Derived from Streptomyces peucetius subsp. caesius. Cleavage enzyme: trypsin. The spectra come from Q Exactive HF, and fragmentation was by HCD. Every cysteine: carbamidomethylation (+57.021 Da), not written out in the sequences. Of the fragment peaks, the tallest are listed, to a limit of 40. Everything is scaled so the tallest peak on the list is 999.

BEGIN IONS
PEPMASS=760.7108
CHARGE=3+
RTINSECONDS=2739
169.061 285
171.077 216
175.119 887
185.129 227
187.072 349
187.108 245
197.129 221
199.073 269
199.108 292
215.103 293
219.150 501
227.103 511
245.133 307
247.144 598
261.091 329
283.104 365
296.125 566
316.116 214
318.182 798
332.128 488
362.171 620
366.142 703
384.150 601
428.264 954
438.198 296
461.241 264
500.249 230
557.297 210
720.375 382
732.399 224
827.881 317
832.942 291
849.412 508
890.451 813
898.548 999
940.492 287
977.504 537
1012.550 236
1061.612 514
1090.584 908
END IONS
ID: EGNTVDGSGPYILKEYEPGVR [99%]
Elemental formula: C100H154N26O35; Theoretical neutral mass: 2279.1070 Da; Matched intensity: 48%; Bond coverage: 11 of 20; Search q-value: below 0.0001; Residues the ladder does not order: E1-G2, N3-V5, G7-G9, P10-I12, P18-V20
Peak assignments: 175.119 (y1) | 428.264 (y4) | 557.297 (y5) | 720.375 (y6) | 849.412 (y7) | 977.504 (y8) | 1090.584 (y9) | 732.399 (y12²⁺) | 832.942 (y15²⁺) | 890.451 (y16²⁺) | 187.072 (b2) | 169.061 (b2-H2O) | 283.104 (b3-H2O) | 384.150 (b4-H2O) | 187.108 (internal VD-CO) | 199.108 (internal EP-CO) | 215.103 (internal VD) | 227.103 (internal EP)